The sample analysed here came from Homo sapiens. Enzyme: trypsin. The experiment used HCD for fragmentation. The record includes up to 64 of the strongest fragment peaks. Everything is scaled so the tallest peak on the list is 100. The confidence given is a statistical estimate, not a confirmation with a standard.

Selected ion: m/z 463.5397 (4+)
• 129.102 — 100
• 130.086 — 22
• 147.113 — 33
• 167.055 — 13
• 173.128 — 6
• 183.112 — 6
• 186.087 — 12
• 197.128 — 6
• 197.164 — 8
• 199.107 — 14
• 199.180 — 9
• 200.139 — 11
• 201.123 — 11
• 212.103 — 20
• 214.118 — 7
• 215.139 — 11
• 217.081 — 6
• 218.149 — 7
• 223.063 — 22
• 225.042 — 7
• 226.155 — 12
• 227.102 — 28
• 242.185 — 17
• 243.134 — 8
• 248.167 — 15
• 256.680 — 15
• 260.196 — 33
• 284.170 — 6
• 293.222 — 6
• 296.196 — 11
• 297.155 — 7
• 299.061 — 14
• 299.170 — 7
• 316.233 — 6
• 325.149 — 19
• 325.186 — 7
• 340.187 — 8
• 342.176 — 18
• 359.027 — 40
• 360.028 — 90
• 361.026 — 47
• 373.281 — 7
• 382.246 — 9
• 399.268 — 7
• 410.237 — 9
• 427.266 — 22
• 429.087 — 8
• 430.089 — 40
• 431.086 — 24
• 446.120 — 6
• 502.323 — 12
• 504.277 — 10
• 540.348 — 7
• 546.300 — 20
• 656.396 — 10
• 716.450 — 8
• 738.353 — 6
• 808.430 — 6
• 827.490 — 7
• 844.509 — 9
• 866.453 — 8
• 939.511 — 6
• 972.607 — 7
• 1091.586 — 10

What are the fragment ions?
| m/z | ion |
|---|---|
| 147.113 | y(1) +K |
| 260.196 | y(2) +L |
| 373.281 | y(3) +I |
| 502.323 | y(4) +E |
| 716.450 | y(6) +TL |
| 844.509 | y(7) +Q |
| 972.607 | y(8) +K |
| 656.396 | y(11)++ +PEI |
| 242.185 | b(2) +LK |
| 427.266 | b(4) +GQ |
| 540.348 | b(5) +I |
| 129.102 | y(1)-H2O |
| 130.086 | y(1)-NH3 |
| 827.490 | y(7)-NH3 |
| 410.237 | b(4)-NH3 |
| 399.268 | a(4) |
| 299.170 | internal GQI |
| 340.187 | internal IPE |

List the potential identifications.
LKGQIPEIKQTLEILK
Probability: 99%